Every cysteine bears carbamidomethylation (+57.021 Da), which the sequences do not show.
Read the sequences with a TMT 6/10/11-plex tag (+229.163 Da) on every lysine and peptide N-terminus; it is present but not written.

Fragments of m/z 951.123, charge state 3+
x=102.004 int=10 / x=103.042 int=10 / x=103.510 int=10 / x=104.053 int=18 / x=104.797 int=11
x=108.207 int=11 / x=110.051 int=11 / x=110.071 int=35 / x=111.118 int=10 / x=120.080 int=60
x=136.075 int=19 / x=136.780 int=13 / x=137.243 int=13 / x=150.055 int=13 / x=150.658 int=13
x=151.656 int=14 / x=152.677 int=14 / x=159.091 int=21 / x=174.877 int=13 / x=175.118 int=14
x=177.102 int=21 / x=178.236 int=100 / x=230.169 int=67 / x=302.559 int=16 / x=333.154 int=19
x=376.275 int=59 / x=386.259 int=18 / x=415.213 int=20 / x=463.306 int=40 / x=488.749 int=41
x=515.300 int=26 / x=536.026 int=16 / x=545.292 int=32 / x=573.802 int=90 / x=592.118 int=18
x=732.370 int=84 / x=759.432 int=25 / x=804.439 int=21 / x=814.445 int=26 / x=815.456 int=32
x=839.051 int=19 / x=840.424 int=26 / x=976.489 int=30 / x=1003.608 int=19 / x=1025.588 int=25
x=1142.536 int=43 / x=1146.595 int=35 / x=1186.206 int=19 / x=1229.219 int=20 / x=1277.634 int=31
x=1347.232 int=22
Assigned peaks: 376.28 y1 +K, 463.31 y2 +S, 840.42 y5 +DFD, 1142.54 y9, 732.37 b5, 976.49 b7 +PF, 1146.60 b9 +LG, 1277.63 b10 +M, 104.05 imm(M), 120.08 imm(F), 230.17 whole tag
Rank 1: TGQTDPFLGMMMGLGGGMDFDSK
Chance of being right: 90%
Alternative assignments: n/a
Monoisotopic mass: 2850.3466 Da; Explained intensity: 35%; Cleavages seen: 8 of 22; Taxon: Felis catus; Precursor neutral mass: 2850.347 Da

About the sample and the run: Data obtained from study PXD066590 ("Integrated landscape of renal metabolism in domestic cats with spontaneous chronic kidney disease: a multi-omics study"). Sample: Felis catus. Sample details: material: kidney cortex. Digested with trypsin. Data were collected on Orbitrap Fusion Lumos.